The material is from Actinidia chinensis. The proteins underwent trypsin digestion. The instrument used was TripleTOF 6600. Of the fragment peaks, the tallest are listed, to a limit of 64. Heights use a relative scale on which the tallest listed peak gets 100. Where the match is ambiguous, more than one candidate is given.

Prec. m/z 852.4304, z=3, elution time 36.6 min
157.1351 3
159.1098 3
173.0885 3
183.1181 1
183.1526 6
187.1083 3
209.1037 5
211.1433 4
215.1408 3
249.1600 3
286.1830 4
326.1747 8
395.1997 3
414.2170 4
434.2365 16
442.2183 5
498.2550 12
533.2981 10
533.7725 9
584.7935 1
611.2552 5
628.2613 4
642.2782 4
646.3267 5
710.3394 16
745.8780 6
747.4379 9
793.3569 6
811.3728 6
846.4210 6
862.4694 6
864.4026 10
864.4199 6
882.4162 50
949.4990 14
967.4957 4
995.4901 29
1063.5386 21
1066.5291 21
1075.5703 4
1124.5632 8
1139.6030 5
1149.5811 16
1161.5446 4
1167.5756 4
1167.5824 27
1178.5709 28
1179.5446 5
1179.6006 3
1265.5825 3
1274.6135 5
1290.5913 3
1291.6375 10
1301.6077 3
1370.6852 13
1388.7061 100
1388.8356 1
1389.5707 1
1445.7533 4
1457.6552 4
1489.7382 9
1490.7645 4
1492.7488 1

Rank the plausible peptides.
AHTDWVTAIATPIDNSDTIVTASR, near certain, 99%

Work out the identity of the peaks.
209.10 (b2) | 211.14 (internal PI) | 215.14 (internal TI) | 326.17 (internal PID) | 434.24 (y4) | 498.26 (b9^2+) | 533.30 (y5) | 533.77 (b10^2+) | 611.26 (b5) | 642.28 (internal PIDNSD) | 646.33 (y12^2+) | 710.34 (b6) | 747.44 (y7) | 793.36 (b7-H2O) | 811.37 (b7) | 846.42 (prec-H2O^3+) | 862.47 (y8) | 864.40 (b8-H2O) | 882.42 (b8) | 949.50 (y9) | 967.50 (a9) | 995.49 (b9) | 1063.54 (y10) | 1066.53 (b10) | 1149.58 (b11-H2O) | 1161.54 (y11-NH3) | 1167.58 (b11) | 1178.57 (y11) | 1274.61 (y12-NH3) | 1291.64 (y12) | 1370.69 (y13-H2O) | 1388.71 (y13) | 1489.74 (y14) | 1492.75 (b14)

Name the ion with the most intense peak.
The ion observed at m/z 1388.7061 is y13. It represents the last 13 residues (PIDNSDTIVTASR), charge 1+.